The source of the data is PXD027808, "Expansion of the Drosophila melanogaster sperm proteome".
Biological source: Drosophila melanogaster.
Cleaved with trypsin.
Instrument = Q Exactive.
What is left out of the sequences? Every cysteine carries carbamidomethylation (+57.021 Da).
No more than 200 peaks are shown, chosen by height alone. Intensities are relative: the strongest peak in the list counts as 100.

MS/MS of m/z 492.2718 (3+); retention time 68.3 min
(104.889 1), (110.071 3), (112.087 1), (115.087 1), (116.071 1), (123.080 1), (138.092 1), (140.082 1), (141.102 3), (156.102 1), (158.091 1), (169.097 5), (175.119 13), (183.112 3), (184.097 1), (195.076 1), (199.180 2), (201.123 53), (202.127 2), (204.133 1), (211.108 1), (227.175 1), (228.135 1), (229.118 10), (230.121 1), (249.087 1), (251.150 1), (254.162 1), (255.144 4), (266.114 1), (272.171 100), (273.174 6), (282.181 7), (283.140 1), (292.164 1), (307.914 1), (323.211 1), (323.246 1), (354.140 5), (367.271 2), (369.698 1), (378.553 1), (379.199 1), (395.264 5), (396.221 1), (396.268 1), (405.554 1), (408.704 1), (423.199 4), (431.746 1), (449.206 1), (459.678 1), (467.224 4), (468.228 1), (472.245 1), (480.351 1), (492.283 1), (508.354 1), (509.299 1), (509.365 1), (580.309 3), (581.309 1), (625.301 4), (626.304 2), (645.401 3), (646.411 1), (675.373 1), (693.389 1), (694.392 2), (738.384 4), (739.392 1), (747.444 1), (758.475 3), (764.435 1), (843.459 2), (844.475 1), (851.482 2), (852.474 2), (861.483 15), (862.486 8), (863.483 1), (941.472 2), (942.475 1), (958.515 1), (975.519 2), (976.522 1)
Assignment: DLNPALLLHTDPR (99%)
Mods: none; Monoisotopic mass: 1473.7940 Da; Cleavages seen: 6 of 12; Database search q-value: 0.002; Neutral mass: 1473.794 Da; Residues whose order the peaks leave open: D1-L2, N3-L6, H9-D11
Interpreted peaks: 175.119 (y1) | 272.171 (y2) | 625.301 (y5) | 738.384 (y6) | 369.698 (y6^2) | 851.482 (y7) | 229.118 (b2) | 158.091 (y1-NH3) | 254.162 (y2-H2O) | 255.144 (y2-NH3) | 509.299 (y9-H2O^2) | 211.108 (b2-H2O) | 201.123 (a2) | 141.102 (internal PA-CO) | 169.097 (internal PA) | 199.180 (internal LL-CO) | 227.175 (internal LL) | 228.135 (internal LN) | 251.150 (internal LH) | 282.181 (internal PAL) | 283.140 (internal NPA) | 354.140 (internal HTD) | 395.264 (internal PALL) | 396.221 (internal LNPA) | 467.224 (internal LHTD) | 110.071 (imm H) | 112.087 (imm R-NH3) | 202.127 (a2 isotope) | 230.121 (b2 isotope) | 273.174 (y2 isotope) | 396.268 (internal PALL isotope) | 468.228 (internal LHTD isotope) | 626.304 (y5 isotope) | 739.392 (y6 isotope)